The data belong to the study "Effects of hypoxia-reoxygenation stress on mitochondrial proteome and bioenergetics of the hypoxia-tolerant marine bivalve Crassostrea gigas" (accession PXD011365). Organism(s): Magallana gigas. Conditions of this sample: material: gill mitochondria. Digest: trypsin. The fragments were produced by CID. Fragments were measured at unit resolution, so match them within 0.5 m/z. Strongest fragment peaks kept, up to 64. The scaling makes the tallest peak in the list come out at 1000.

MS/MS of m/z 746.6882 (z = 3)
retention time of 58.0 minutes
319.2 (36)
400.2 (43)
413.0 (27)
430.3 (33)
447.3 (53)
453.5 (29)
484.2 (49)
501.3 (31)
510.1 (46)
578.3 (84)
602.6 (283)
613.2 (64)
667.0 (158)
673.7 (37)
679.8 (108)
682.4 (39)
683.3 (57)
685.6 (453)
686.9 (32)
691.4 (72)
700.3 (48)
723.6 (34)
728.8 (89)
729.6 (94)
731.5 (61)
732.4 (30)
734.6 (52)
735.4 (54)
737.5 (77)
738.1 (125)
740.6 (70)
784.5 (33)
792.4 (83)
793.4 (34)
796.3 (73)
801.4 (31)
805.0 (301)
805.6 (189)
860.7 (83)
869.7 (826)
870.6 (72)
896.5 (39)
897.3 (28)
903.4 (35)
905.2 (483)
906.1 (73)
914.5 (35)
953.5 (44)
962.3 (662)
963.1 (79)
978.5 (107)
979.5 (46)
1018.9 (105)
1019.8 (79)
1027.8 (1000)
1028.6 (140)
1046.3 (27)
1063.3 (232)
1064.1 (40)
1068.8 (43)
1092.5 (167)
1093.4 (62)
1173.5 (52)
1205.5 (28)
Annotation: 602.6 -> y11 2+ | 805.0 -> y14 2+ | 869.7 -> y15 2+ | 962.3 -> y17 2+ | 1027.8 -> y18 2+ | 685.6 -> y18 3+ | 1063.3 -> y19 2+ | 430.3 -> b4 | 1092.5 -> b10 | 484.2 -> b5-NH3 | 613.2 -> b6-NH3 | 667.0 -> y12 2+ or b12 2+ | 860.7 -> y15-H2O 2+ or y15-NH3 2+ | 905.2 -> y8 or y16 2+ | 1093.4 -> b10 iso1
First choice: IAMNAEEFEGQLESARTEGR (firm, 99%)
Calculated mass: 2237.0383 Da
Precursor error: +2.0 ppm
Precursor neutral mass: 2237.043 Da